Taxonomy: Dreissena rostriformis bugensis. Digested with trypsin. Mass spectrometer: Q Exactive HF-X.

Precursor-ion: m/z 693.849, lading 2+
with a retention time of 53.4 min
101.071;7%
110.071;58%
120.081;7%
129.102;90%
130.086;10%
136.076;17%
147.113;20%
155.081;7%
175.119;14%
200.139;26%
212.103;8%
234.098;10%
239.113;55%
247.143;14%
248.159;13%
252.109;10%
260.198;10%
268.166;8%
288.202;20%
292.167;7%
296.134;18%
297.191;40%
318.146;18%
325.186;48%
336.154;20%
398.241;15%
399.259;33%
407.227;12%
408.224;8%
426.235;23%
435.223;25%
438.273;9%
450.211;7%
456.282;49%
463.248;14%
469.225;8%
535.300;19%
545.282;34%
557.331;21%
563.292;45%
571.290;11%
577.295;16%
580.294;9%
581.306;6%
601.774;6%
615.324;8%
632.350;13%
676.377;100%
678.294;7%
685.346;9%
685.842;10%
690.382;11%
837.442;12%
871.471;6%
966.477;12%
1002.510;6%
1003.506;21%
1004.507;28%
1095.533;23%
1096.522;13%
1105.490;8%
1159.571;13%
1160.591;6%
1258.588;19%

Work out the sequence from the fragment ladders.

The 2+ precursor at m/z 693.849 corresponds to a neutral mass of 1385.683 Da.

y series, read from the C-terminus, starting from water plus a proton (19.018):
y1 147.113: +128.095 = K
y2 248.159: +101.046 = T
y4 463.248: +215.089 = possibly N + T, or Q + S (order not shown)
y5 577.295: +114.047 = N
y6 690.382: +113.087 = L/I
y7 837.442: +147.060 = F
y8 966.477: +129.035 = E
y9 1095.533: +129.056 = E
y10 1258.588: +163.055 = Y
MH+ exceeds the last y ion by 128.10, corresponding to K

From these steps alone: KYEEFLN(215.089 Da)TK. L is written for L/I.

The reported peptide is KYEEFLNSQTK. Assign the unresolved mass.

215.089: SQ, 215.091 by calculation
Whole peptide: calculated 1385.683 Da, measured 1385.683.

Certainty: confident, 99%
Fragment assignments:
- y1, 147.113
- y2, 248.159
- y4, 463.248
- y5, 577.295
- y6, 690.382
- y7, 837.442
- y8, 966.477
- y9, 1095.533
- y10, 1258.588
- b2, 292.167
- y1-H2O, 129.102
- y1-NH3, 130.086
- precursor-NH3++, 685.346
- Q immonium, 101.071
- F immonium, 120.081
- Y immonium, 136.076
- precursor-NH3++ M+1, 685.842